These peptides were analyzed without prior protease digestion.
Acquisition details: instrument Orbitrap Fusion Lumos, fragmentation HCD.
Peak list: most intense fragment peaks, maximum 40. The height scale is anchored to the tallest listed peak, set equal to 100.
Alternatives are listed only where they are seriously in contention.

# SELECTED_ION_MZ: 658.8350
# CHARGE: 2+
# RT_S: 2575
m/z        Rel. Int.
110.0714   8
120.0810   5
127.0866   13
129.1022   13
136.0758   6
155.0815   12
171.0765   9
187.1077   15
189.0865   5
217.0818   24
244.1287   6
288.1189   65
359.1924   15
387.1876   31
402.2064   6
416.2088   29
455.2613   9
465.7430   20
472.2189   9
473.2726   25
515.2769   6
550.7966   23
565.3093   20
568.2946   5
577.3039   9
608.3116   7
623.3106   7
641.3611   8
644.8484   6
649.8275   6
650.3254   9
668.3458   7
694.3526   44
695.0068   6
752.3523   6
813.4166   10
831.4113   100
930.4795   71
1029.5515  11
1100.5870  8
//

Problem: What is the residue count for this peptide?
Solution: It has 11 residues.

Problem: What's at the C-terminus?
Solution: Tyrosine (Y)

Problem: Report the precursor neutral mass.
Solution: Neutral mass: 1315.655 Da; formula: (m/z − 1.00728) × 2.

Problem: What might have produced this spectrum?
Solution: TDAVVHEVQRY
Est. probability: 0.99

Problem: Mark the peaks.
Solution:
ion	m/z
H immonium	110.0714
Y immonium	136.0758
a(2)	189.0865
b(2)	217.0818
b(3)	288.1189
a(4)	359.1924
b(4)	387.1876
y(6)^2+	416.2088
y(7)^2+	465.7430
y(8)^2+	515.2769
y(9)^2+	550.7966
y(4)	565.3093
b(10)^2+	568.2946
y(10)^2+	608.3116
b(6)	623.3106
prec-18^2+	649.8275
prec-17^2+	650.3254
y(5)	694.3526
b(7)	752.3523
y(6)	831.4113
y(7)	930.4795
y(8)	1029.5515
y(9)	1100.5870

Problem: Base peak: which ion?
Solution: The signal at m/z 831.4113 corresponds to y(6), namely the last 6 residues (HEVQRY), charge 1+.

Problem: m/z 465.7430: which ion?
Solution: The ion observed at m/z 465.7430 is y(7)^2+. It represents the last 7 residues (VHEVQRY), charge 2+.

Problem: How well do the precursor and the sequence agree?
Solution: Calculation gives m/z 658.8333, hence an error of +2.6 ppm.